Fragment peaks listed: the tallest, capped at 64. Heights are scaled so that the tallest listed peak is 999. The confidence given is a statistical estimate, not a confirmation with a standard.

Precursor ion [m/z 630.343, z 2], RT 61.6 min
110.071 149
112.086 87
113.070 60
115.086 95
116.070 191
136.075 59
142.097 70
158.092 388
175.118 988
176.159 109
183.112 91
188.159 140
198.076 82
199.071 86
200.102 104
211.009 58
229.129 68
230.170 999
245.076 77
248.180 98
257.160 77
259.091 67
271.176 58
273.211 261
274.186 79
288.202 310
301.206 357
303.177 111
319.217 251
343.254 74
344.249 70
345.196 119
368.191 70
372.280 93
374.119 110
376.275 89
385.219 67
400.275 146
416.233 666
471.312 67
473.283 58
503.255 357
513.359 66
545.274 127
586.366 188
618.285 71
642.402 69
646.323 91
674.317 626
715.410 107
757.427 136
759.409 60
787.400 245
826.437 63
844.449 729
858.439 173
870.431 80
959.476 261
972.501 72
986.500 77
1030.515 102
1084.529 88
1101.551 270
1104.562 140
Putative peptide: (+229.16)-AN(+0.98)EEIAQVR
Conf.: 0.99
Elemental formula: C50[13C]4H91N14[15N]O19 | Theoretical neutral mass: 1258.6720 Da | Cleavages seen: 8 of 8 | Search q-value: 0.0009 | Observed mass: 1258.671 Da
Fragment ions:
112.086	R-NH3 immonium
158.092	y(1)-NH3
175.118	y(1)
200.102	int. AQ
230.170	tag ion
245.076	int. N(+0.98)E
257.160	y(2)-NH3
259.091	int. EE
273.211	a(1)
274.186	y(2)
301.206	b(1)
374.119	int. N(+0.98)EE
385.219	y(3)-NH3
416.233	b(2)
473.283	y(4)
545.274	b(3)
586.366	y(5)
646.323	a(4)
674.317	b(4)
715.410	y(6)
759.409	a(5)
787.400	b(5)
826.437	y(7)-H2O
844.449	y(7)
858.439	b(6)
959.476	y(8)
986.500	b(7)

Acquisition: The sample was taken from Homo sapiens. Digestion protease: trypsin. Run on Q Exactive.